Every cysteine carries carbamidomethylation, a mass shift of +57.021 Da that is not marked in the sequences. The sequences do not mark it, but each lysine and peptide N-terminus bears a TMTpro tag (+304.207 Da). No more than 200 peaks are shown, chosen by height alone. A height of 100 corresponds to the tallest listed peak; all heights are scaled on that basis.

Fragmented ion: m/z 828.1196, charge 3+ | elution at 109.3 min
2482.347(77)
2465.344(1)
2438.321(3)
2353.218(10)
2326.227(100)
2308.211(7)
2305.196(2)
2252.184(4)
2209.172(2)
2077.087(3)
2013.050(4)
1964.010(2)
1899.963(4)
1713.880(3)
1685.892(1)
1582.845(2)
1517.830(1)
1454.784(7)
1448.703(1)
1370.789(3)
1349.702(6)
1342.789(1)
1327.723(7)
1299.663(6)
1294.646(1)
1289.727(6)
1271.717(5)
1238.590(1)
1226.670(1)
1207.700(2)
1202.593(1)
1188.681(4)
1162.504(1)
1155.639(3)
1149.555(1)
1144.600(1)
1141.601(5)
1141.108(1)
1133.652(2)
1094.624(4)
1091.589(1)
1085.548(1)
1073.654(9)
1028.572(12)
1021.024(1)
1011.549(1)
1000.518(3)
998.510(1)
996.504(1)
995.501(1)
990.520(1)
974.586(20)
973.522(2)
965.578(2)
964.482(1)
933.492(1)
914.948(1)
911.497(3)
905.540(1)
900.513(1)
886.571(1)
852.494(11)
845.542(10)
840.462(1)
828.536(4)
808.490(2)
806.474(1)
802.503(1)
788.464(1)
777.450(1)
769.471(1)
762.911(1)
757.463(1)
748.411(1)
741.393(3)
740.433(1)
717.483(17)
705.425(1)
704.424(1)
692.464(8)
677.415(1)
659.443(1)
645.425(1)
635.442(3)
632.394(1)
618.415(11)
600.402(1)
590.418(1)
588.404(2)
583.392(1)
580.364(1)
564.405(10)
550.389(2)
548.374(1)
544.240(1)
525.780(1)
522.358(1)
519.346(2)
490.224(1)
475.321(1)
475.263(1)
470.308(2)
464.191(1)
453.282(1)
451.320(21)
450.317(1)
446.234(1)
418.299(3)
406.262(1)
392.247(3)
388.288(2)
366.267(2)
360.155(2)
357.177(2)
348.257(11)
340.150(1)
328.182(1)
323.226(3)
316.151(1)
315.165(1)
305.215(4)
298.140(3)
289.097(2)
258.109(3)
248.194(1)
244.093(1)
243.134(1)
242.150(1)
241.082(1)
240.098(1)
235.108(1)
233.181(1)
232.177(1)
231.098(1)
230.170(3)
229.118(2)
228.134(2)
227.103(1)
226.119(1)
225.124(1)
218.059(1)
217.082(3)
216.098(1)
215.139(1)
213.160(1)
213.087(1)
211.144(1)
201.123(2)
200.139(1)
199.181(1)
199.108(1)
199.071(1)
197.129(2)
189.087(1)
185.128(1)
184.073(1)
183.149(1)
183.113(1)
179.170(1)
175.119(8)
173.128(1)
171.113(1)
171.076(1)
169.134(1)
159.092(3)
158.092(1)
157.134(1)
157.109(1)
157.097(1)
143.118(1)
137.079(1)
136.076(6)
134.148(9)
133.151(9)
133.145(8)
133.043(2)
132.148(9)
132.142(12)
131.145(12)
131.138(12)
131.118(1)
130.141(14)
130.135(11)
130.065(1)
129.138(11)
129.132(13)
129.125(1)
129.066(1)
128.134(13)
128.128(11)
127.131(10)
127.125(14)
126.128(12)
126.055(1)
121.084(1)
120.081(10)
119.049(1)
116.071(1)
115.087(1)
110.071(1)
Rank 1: TLWTVLDAIDQMWLPVVR with a sodium ion in place of a proton (+21.982 Da) (unlocalised) 40%
Neutral mass: 2481.337 Da
Fragment matches: reporter 126.128, reporter 127.125, reporter 127.131, reporter 128.128, reporter 128.134, reporter 129.125, reporter 129.132, reporter 129.138, reporter 130.135, reporter 130.141, reporter 131.138, reporter 131.145, reporter 132.142, reporter 132.148, reporter 133.145, reporter 133.151, reporter 134.148, y1-H2O 157.109, y1-NH3 158.092, Imm-W 159.092, y1 175.119, intact tag 305.215, b1 406.262, y4-NH3 453.282, y4 470.308, b2 519.346, y5 583.392, b3 705.425, y6 769.471, b4-H2O 788.464, b4 806.474, y7 900.513, b5 905.540, y8-NH3 1011.549, y8 1028.572, b7 1155.639, b8 1226.670, y11 1327.723, b10 1454.784, b11 1582.845, a12 1685.892, b12 1713.880, b13 1899.963, y16 1964.010, b14 2013.050, y17 2077.087, b16 2209.172, prec 2482.347

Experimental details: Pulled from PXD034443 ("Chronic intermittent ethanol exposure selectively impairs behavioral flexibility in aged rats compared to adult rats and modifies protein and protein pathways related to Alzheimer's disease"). Species: Rattus norvegicus. Recorded for this sample: material: hippocampus; time: young adult (8 weeks old at start); tmt mix: ethanol gavage and water gavage rats; fraction: 2. The peptides come from proteins digested with trypsin. Instrument | Q Exactive HF.